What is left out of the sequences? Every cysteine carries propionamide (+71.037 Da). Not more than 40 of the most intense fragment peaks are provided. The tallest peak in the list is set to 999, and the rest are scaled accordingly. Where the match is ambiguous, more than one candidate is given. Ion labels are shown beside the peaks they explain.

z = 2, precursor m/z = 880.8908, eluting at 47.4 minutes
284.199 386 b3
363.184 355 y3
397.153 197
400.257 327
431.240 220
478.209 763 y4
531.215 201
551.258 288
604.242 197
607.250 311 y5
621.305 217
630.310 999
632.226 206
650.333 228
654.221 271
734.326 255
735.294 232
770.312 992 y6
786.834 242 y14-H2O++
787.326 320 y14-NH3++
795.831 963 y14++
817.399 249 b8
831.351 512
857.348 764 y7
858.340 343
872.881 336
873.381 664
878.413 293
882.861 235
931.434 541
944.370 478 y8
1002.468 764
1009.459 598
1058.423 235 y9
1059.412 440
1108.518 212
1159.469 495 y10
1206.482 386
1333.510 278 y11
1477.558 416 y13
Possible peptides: {"GLIGSCTNSSYEDMGR": "99%"}
PTMs: only the fixed ones
Molecular formula: C70H113N21O28S2
Theoretical neutral mass: 1759.7505 Da
Error: +9.4 ppm
Explained intensity: 44%
Bond coverage: 11 of 15
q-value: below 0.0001
Measured neutral mass: 1759.767 Da

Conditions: Sample: Homo sapiens. Proteins were digested with trypsin. What were the spectra measured on? timsTOF Pro.